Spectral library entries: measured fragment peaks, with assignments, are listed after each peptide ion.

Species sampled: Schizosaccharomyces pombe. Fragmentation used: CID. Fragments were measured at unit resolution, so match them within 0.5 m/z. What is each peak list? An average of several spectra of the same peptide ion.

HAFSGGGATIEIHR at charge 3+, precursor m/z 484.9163
175.1 12 y1
209.1 19 b2
312.2 18 y2
334.3 14 y5^2+ or b8-H2O^2+
338.2 7 b3-H2O
343.2 7 b8^2+
356.2 7 b3
370.8 9
375.8 8
384.9 46 y6^2+ or b9-H2O^2+
385.8 9
393.8 19 b9^2+
420.3 7 y7^2+
425.3 45 y3
426.3 10 y3 iso1
427.4 28
432.0 7
438.7 8
441.4 26 b10-H2O^2+
442.4 8
448.4 10
449.3 10
452.2 8
453.6 11
458.1 10
459.0 7
460.2 15
466.5 24
467.3 24
468.3 8
473.2 49
479.1 24 precursor-H2O^3+
506.0 15 y10^2+ or b11-H2O^2+
506.4 7
518.3 9
536.4 7
540.5 8
549.6 15 y11^2+
554.3 100 y4
555.4 22 y4 iso1
557.2 7 b6
562.2 7
605.1 7
614.1 50
615.2 10
623.1 57 y12^2+
623.9 13
626.0 10
631.1 7
640.1 21 b13^2+
640.9 8
649.1 19
650.0 11
658.3 23 y13^2+
659.0 11
667.5 41 y5
668.5 16 y5 iso1
685.3 29 b8
686.3 10 b8 iso1
697.5 7
768.3 41 y6
769.4 16 y6 iso1
786.3 22 b9
787.4 9 b9 iso1
Est. probability: 99%

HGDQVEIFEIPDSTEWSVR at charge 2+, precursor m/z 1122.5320
438.4 4
509.2 3 a5
529.6 2
537.2 6 b5
547.3 6 y4
666.3 10 b6
667.2 3 b6 iso1
777.2 3 y6
779.3 21 b7
780.7 7
827.1 3
846.4 2 y7-H2O
847.8 2
864.4 25 y7
865.5 15 y7 iso1
926.3 11 b8
927.5 7
980.3 3
1010.0 2
1014.7 3
1037.4 5 b9-H2O
1039.5 2
1055.3 21 b9
1056.6 7
1057.7 6
1058.7 3
1059.3 3 y9-NH3
1076.5 100 y9
1077.5 49 y9 iso1
1078.6 10
1087.2 15
1091.0 4
1140.3 5
1150.2 8
1152.4 4
1168.7 64 b10
1169.6 22 b10 iso1
1170.5 5
1189.6 29 y10
1190.7 11 y10 iso1
1301.6 4 y11-NH3
1318.5 17 y11
1319.6 10 y11 iso1
1320.7 4
1362.8 5
1380.2 8
1381.0 7
1447.8 5 y12-H2O
1465.4 32 y12
1466.6 19 y12 iso1
1467.6 11
1578.7 11 y13
1579.8 9 y13 iso1
1689.7 6 y14-H2O
1697.8 5 b15
1698.7 4 b15 iso1
1707.9 9 y14
1709.1 3 y14 iso1
1916.8 4 y16-H2O
1917.9 7 y16-NH3
1918.8 3 y16-NH3 iso1
1934.8 5 y16
1936.0 4 y16 iso1
1936.8 6
Est. probability: 99%

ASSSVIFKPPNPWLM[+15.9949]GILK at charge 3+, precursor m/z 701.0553
396.2 3
414.1 7 b5-H2O
432.2 7 b5
487.5 5 y8^2+
499.1 2
503.9 3
509.2 2
510.3 2
527.3 3 b6-H2O
535.4 2
545.3 4 b6
558.6 2
577.5 2
606.3 2
609.5 4
610.0 2
613.5 2
640.6 2
641.6 10 y11^2+
642.5 27 y17-H2O^3+
643.2 2
647.2 2
648.8 5
656.4 2
657.3 2
665.7 7
674.3 8 b7-H2O
679.0 2
680.1 3
680.9 3
683.1 6
684.4 2
689.2 22
690.2 3
691.6 12
724.4 2
775.0 2
779.2 42 y13^2+
780.0 4
783.9 2
796.4 8
803.5 2
809.1 2
832.3 2
835.7 100 y14^2+
836.7 10
849.2 2
850.5 2
859.1 2
862.3 2
866.1 2
868.1 2
885.3 7 y15^2+
891.2 2
894.5 2
895.5 3
928.7 4 y16^2+
934.5 1
972.3 5 y17^2+
973.6 3 y8
976.9 2
1009.8 3
1011.5 1
1281.9 2 y11
Est. probability: 99%

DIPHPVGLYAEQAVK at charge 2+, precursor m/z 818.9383
235.2 8
430.1 5
463.1 8 b4
574.4 5 y5
584.0 10
623.4 16
624.4 6
641.4 5 b6-H2O
645.2 5 y6
647.4 10 y12-H2O^2+
648.2 8
656.4 9 y12^2+
657.1 6
659.3 5 b6
670.6 6
678.0 5
680.3 7
696.2 7
699.0 5
705.1 81 y13^2+
705.9 9
727.4 7
741.1 4
746.4 7
760.3 6
761.7 32 y14^2+
762.4 7
765.6 5
766.1 22
767.0 20
770.8 6
782.7 5
784.1 26
786.6 7
787.4 6
788.0 10
789.1 6
792.4 7
800.9 8
801.4 28 a8
805.3 6
807.2 5
808.8 9
810.2 25
810.8 5
909.4 7
943.4 5
956.6 5
978.4 12 y9
979.4 8 y9 iso1
980.4 6
994.2 5
1044.9 4
1046.7 5
1048.3 8
1055.5 7
1065.5 4
1078.0 5
1086.4 4
1174.5 100 y11
1175.7 55 y11 iso1
1176.8 7
1222.5 7
1313.8 5
Est. probability: 99%

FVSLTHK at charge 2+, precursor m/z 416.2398
120.1 7
147.1 1 y1
219.0 34 a2
220.0 2
247.1 15 b2
248.1 2
284.2 3 y2
293.3 2 y5^2+
316.2 1
334.2 2 b3
342.8 2 y6^2+
385.2 5 y3
386.1 1 y3 iso1
389.9 2
439.3 1
477.3 2
498.4 4 y4
567.3 11 y5-H2O
568.3 2
585.3 100 y5
586.3 18 y5 iso1
667.2 1
684.3 3 y6
685.3 3 b6
703.4 1
Est. probability: 99%